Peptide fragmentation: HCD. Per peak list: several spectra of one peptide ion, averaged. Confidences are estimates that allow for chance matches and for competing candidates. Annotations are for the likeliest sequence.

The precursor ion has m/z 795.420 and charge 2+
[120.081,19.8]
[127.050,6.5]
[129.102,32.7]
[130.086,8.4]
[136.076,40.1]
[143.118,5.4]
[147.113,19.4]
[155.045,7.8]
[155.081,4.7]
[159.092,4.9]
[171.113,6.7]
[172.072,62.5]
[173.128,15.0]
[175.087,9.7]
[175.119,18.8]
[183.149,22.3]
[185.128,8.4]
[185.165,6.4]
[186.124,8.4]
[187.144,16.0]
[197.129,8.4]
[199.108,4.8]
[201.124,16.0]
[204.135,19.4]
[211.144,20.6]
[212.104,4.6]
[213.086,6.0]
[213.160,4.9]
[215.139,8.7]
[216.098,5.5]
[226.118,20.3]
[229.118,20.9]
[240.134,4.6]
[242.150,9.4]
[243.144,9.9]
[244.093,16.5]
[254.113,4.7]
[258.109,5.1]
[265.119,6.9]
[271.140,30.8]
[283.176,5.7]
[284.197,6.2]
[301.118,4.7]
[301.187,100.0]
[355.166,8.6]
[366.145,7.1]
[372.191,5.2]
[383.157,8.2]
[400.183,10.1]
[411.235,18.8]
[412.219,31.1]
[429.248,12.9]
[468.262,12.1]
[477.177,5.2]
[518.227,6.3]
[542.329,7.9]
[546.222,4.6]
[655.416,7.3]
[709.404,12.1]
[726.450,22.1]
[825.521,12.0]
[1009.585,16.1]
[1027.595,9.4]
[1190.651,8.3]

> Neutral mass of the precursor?
Multiplying (m/z − 1.00728) by 2 gives a neutral mass of 1588.825 Da.

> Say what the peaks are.
147.113 (y1), 204.135 (y2), 301.187 (y3), 429.248 (y4), 542.329 (y5), 655.416 (y6), 726.450 (y7), 825.521 (y8), 1027.595 (y9), 1190.651 (y10), 172.072 (b2), 271.140 (b3), 400.183 (b4), 129.102 (y1-H2O), 130.086 (y1-NH3), 186.124 (y2-H2O), 283.176 (y3-H2O), 411.235 (y4-H2O), 412.219 (y4-NH3), 155.045 (b2-NH3), 254.113 (b3-NH3), 383.157 (b4-NH3), 546.222 (b5-NH3), 243.144 (a3), 372.191 (a4), 143.118 (VA-CO internal), 155.081 (PG internal), 171.113 (VA internal), 185.128 (AL internal), 201.124 (VE-CO internal), 226.118 (QP internal), 229.118 (VE internal), 242.150 (IQ internal), 284.197 (VAL internal), 366.145 (YW[Oxidation] internal), 136.076 (Imm-Y), 159.092 (Imm-W)

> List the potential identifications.
GNVEYW[Oxidation]VALIQPGK (confidence 99%)